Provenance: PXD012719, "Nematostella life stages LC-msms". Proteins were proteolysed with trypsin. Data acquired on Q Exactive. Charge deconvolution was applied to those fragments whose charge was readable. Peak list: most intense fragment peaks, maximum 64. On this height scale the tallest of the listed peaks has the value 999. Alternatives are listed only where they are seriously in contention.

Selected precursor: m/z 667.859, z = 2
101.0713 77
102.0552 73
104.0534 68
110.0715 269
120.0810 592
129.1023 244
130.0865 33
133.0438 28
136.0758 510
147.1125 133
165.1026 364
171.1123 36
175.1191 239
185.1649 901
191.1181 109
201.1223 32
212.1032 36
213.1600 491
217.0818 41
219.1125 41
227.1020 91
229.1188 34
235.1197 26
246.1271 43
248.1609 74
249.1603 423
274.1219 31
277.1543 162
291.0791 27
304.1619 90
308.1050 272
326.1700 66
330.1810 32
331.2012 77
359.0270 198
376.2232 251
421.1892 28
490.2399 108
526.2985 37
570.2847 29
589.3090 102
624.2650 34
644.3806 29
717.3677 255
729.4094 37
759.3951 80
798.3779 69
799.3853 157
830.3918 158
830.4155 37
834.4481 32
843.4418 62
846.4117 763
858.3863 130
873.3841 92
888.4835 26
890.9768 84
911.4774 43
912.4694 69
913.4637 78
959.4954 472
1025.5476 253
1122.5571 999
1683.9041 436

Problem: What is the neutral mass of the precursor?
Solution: Neutral mass = 2 × (m/z − 1.00728) = 1333.703 Da.

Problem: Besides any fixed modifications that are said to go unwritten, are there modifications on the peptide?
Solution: No reportable modification.

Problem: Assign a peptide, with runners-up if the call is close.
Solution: {"VIYIEQVWER": "99%"}

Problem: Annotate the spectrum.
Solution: 101.0713 Q immonium | 102.0552 E immonium | 136.0758 Y immonium | 175.1191 y1 | 185.1649 a2 | 213.1600 b2 | 249.1603 int(IY-CO) | 277.1543 int(IY) | 304.1619 y2 | 376.2232 b3 | 490.2399 y3 | 589.3090 y4 | 717.3677 y5 | 846.4117 y6 | 959.4954 y7 | 1122.5571 y8

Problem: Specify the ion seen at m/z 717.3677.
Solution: The signal at m/z 717.3677 corresponds to y5, namely the last 5 residues (QVWER), charge 1+.

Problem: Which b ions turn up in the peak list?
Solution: b2 and b3.

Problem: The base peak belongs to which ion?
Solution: You are looking at y8 at m/z 1122.5571, which corresponds to the last 8 residues (YIEQVWER), charge 1+.